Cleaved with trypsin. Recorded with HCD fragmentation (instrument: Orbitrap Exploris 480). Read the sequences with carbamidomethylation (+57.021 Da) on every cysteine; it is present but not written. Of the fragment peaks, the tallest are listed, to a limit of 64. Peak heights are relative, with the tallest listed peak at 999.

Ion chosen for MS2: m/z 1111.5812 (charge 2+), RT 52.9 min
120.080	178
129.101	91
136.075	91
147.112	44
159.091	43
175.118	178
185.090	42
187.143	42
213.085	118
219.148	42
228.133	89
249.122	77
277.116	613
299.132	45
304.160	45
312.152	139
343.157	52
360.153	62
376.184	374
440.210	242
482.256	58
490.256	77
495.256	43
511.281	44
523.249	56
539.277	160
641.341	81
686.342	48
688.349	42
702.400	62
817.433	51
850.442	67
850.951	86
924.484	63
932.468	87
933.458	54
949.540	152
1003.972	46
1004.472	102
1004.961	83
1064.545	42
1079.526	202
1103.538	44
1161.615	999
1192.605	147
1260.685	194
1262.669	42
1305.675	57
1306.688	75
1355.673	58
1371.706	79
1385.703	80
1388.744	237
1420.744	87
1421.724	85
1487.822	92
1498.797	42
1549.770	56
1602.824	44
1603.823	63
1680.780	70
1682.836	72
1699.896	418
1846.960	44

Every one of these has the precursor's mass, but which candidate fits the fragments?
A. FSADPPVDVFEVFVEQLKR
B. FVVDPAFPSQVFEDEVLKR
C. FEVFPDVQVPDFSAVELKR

C fits best.

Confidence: 0.99
Matched peaks: 120.080 -> immonium F; 175.118 -> y1; 185.090 -> PD-CO internal; 213.085 -> PD internal; 228.133 -> VQ internal; 249.122 -> a2; 277.116 -> b2; 312.152 -> PDV internal; 343.157 -> DVQ internal; 360.153 -> FPD internal; 376.184 -> b3; 440.210 -> PDVQ internal; 495.256 -> a4; 523.249 -> b4; 539.277 -> PDVQV internal; 850.442 -> y15++; 949.540 -> y8; 1161.615 -> y10; 1260.685 -> y11; 1371.706 -> y12-NH3; 1388.744 -> y12; 1487.822 -> y13; 1602.824 -> y14; 1603.823 -> y14 isotope; 1699.896 -> y15; 1846.960 -> y16